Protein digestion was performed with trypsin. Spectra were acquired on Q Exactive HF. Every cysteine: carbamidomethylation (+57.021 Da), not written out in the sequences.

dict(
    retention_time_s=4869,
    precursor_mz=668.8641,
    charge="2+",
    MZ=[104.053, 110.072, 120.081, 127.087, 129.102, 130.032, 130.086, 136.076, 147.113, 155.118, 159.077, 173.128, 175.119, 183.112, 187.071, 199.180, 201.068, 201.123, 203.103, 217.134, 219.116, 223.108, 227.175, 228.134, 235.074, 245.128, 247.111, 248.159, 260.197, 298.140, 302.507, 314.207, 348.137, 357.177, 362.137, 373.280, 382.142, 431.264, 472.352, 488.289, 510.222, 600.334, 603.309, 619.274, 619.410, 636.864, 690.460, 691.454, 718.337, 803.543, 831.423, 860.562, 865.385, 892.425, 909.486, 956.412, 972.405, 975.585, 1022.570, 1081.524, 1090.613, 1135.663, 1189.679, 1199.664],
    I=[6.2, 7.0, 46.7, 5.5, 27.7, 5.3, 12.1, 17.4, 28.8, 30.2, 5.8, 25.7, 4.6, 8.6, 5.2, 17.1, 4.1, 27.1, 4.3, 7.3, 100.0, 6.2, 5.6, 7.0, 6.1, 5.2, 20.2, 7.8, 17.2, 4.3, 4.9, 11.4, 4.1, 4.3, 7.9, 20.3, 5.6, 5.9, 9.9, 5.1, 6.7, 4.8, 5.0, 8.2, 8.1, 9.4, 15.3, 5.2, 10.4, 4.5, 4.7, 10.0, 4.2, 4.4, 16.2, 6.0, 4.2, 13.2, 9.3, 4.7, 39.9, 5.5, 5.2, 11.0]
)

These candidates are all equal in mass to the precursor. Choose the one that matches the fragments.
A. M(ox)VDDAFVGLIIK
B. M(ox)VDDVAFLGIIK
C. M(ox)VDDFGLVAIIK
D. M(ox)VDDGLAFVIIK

D (M(ox)VDDGLAFVIIK). Matched fragment ions of the b and y series: 10 for A, 11 for B, 10 for C and 14 for D.

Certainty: high, 99%
Assignments: 147.113 y1; 260.197 y2; 373.280 y3; 472.352 y4; 619.410 y5; 690.460 y6; 803.543 y7; 860.562 y8; 975.585 y9; 1090.613 y10; 1189.679 y11; 247.111 b2; 362.137 b3; 865.385 b8; 129.102 y1-H2O; 130.086 y1-NH3; 183.112 b2-CH4SO; 298.140 b3-CH4SO; 219.116 a2; 636.864 precursor-CH4SO^2; 199.180 internal II-CO; 227.175 internal II; 357.177 internal DGLA; 431.264 internal LAFV; 104.053 immonium M; 120.081 immonium F